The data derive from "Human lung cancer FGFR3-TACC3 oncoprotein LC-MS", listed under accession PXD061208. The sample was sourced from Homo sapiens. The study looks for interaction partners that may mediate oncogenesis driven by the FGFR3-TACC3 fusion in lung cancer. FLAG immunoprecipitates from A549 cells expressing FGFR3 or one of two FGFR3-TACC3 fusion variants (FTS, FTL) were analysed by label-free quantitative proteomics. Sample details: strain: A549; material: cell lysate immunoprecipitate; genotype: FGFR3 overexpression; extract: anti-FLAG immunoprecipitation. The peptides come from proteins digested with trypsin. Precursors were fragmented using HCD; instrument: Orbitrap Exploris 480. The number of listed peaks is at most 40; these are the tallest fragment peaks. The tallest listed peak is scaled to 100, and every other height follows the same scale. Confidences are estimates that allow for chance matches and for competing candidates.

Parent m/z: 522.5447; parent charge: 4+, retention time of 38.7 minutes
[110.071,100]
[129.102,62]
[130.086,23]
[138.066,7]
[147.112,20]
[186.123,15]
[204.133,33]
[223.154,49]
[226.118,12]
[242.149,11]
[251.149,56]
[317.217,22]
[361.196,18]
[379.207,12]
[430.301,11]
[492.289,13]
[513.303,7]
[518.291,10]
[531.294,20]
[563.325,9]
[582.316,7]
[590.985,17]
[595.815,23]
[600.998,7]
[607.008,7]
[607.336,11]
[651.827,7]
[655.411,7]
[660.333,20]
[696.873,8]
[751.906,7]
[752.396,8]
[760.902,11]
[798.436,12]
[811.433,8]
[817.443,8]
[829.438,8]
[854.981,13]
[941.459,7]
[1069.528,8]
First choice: HLQLAIRNDEELN[Ammonia-loss]KLLGK (likely)
Peak labels: H immonium = 110.07, y1-H2O = 129.10, b2 = 251.15, a2 = 223.15, y2 = 204.13, b10++ = 595.82, y1-NH3 = 130.09, y3 = 317.22, b9++ = 531.29, b11++ = 660.33, y1 = 147.11, b3-H2O = 361.20, b15+++ = 590.99, y2-H2O = 186.12, y15++ = 854.98, b4 = 492.29, int N[Ammonia-loss]K = 226.12, b3 = 379.21, y14++ = 798.44, y4 = 430.30, int LQ = 242.15, prec-NH3++++ = 518.29, b5 = 563.33, b14++ = 829.44, y6 = 655.41, b11-NH3++ = 651.83